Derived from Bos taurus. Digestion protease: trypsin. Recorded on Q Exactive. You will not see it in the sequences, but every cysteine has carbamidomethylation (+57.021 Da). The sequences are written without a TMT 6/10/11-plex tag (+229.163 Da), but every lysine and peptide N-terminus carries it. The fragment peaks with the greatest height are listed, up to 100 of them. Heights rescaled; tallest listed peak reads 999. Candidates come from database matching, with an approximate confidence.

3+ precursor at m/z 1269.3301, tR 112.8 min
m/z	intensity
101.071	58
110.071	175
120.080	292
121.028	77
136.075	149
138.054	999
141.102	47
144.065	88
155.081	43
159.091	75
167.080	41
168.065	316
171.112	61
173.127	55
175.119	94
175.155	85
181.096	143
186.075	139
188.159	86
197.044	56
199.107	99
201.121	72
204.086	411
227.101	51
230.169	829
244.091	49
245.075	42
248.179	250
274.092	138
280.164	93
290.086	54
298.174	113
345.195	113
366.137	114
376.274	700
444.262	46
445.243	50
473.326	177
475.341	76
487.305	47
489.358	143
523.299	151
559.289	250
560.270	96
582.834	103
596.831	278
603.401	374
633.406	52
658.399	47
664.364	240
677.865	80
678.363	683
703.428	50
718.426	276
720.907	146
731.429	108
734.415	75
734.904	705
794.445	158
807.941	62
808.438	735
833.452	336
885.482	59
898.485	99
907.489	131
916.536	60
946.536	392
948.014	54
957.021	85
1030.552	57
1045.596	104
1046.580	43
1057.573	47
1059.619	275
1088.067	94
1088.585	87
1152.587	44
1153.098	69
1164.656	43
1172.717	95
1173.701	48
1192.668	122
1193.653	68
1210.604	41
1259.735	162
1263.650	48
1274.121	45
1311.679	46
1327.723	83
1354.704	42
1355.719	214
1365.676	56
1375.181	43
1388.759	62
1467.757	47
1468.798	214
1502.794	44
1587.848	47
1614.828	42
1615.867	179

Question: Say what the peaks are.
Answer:
| m/z | ion |
|---|---|
| 376.274 | y1+ |
| 489.358 | y2+ |
| 603.401 | y3+ |
| 718.426 | y4+ |
| 833.452 | y5+ |
| 946.536 | y6+ |
| 1059.619 | y7+ |
| 1259.735 | y9+ |
| 345.195 | b1+ |
| 444.262 | b2+ |
| 559.289 | b3+ |
| 1045.596 | b5+ |
| 523.299 | b5++ |
| 596.831 | b6++ |
| 1355.719 | b7+ |
| 678.363 | b7++ |
| 1468.798 | b8+ |
| 734.904 | b8++ |
| 1615.867 | b9+ |
| 808.438 | b9++ |
| 907.489 | b11++ |
| 957.021 | b12++ |
| 1030.552 | b13++ |
| 1088.067 | b14++ |
| 1152.587 | b15++ |
| 1274.121 | b17++ |
| 1614.828 | y12-NH3+ |
| 898.485 | b11-H2O++ |
| 948.014 | b12-H2O++ |
| 1365.676 | b19-NH3++ |
| 1327.723 | a7+ |
| 1263.650 | precursor-NH3+++ |
| 171.112 | PT-CO internal |
| 173.127 | TV-CO internal |
| 181.096 | PT-H2O internal |
| 199.107 | PT internal |
| 201.121 | TV internal |
| 244.091 | EN internal |
| 245.075 | DE internal |
| 280.164 | PTV-H2O internal |
| 298.174 | PTV internal |
| 445.243 | FPTV internal |
| 487.305 | KE internal |
| 560.270 | PTVFD internal |
| 120.080 | F immonium |
| 136.075 | Y immonium |
| 230.169 | intact tag |
| 1153.098 | b15++ M+1 |

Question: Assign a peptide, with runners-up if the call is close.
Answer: DVDKEFYLFPTVFDENESLLLDDNIK
Confidence: 0.90
Next best: nothing close

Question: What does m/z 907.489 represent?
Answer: m/z 907.489 is due to b11++, that is, the first 11 residues (DVDKEFYLFPT), charge 2+.